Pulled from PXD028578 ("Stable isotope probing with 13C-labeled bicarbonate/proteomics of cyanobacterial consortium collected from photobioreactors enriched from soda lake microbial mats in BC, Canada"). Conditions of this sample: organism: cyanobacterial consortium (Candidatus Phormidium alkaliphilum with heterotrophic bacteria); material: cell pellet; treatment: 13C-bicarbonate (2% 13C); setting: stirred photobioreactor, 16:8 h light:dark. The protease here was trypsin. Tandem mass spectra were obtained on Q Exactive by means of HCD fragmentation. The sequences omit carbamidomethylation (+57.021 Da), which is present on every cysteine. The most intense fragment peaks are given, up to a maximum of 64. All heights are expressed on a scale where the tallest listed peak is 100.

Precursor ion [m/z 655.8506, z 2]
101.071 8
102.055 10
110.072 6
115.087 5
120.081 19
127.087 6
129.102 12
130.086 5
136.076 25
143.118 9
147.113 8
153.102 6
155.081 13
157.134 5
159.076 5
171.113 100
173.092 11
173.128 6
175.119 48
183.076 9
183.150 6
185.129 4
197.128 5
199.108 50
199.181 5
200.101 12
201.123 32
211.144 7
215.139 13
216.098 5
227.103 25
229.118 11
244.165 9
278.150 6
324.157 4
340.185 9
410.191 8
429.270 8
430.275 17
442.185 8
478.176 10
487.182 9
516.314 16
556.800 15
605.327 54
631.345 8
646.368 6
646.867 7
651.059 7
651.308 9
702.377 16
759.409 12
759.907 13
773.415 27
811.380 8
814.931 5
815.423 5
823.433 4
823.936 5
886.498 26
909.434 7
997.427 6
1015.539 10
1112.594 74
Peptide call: TPPELAADIIDR
Confidence: very high
Mods: none
Elemental formula: C57H95N15O20
Precursor error: -0.9 ppm
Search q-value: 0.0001
Observed mass: 1309.687 Da
Residues the ladder does not order: I9-D11
Identified fragments: 171.113 [a2+]; 1112.594 [y10+]; 605.327 [y11++]; 199.108 [b2+]; 175.119 [y1+]; 201.123 [int(DI-CO)]; 773.415 [y7+]; 886.498 [y8+]; 227.103 [int(PE)]; 516.314 [y4+]; 702.377 [y6+]; 556.800 [y10++]; 229.118 [int(DI)]; 1015.539 [y9+]; 102.055 [immonium E]; 340.185 [int(PEL)]; 631.345 [y5+]; 278.150 [b3-H2O+]; 157.134 [int(LA-CO)]; 185.129 [int(LA)]; 324.157 [int(PPE)]